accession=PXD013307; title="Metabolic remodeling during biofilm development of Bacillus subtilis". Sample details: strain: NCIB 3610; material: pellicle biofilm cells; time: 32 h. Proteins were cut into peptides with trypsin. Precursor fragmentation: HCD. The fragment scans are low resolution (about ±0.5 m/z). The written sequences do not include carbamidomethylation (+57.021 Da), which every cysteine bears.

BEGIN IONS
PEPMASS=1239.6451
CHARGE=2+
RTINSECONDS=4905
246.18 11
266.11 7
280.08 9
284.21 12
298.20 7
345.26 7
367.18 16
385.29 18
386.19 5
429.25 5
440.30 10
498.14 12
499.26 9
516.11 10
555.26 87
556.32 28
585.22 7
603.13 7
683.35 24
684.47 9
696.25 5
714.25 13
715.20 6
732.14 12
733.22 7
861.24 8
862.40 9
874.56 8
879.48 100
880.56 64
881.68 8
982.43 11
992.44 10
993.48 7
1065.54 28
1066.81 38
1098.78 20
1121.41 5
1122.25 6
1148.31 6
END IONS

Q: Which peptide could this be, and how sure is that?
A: SPVTMSEFLEEYWPVKPLVAR (0.99)

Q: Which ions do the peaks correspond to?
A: {"246.18": "y2+", "266.11": "b3-H2O+", "284.21": "b3+", "345.26": "y3+", "367.18": "b4-H2O+", "385.29": "b4+", "386.19": "b4+ iso1", "440.30": "y4-H2O+", "498.14": "b5-H2O+", "516.11": "b5+", "555.26": "y5+", "556.32": "y5+ iso1", "585.22": "b6-H2O+", "603.13": "b6+", "683.35": "y6+", "684.47": "y6+ iso1", "714.25": "b7-H2O+", "715.20": "b7-H2O+ iso1", "732.14": "b7+", "733.22": "b7+ iso1", "861.24": "b8-H2O+", "862.40": "y8-NH3+", "879.48": "y8+", "880.56": "y8+ iso1", "982.43": "y16++", "992.44": "b9+", "993.48": "b9+ iso1", "1065.54": "y9+", "1121.41": "b10+"}

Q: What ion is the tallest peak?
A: The peak at m/z 879.48 is y8+: the last 8 residues (PVKPLVAR), charge 1+.